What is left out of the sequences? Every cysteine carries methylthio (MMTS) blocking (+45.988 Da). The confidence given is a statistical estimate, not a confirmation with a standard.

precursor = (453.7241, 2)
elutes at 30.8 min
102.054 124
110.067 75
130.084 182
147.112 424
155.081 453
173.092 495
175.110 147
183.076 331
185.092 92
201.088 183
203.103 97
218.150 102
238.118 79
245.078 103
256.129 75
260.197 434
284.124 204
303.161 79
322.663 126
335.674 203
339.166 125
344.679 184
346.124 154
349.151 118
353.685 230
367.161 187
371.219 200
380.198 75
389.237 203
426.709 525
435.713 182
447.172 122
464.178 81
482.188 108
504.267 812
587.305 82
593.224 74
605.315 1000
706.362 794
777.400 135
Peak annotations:
- 605.315: y5
- 504.267: y4
- 706.362: y6
- 173.092: a2
- 260.197: y2
- 147.112: y1
- 183.076: b2-H2O
- 353.685: y6++
- 284.124: b3-H2O
- 389.237: y3
- 344.679: y6-H2O++
- 201.088: b2
- 130.084: y1-NH3
- 346.124: int. TDE
- 777.400: y7
- 102.054: a1
- 447.172: int. TTDE
- 245.078: int. DE
- 203.103: int. TT
- 185.092: int. TT-H2O
- 587.305: y5-H2O
- 303.161: y5++
- 380.198: y7-H2O++
Leading candidate: EATTDELK
Est. probability: 99%
Other possibilities: -
Mods: none | Precursor error: -0.6 ppm | Matched intensity: 70% | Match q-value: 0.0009 | Source protein: Heat shock protein 70 (HPBE_LOCUS7142, A0A183FJF4) | Species: Heligmosomoides polygyrus

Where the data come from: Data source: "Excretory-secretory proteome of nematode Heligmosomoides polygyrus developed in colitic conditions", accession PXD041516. Sample source (organism): Heligmosomoides polygyrus bakeri. Sample details: material: excretory-secretory products; time: L4 stage (6 days post infection). The proteins had been digested by trypsin. Data were collected on LTQ Orbitrap Elite.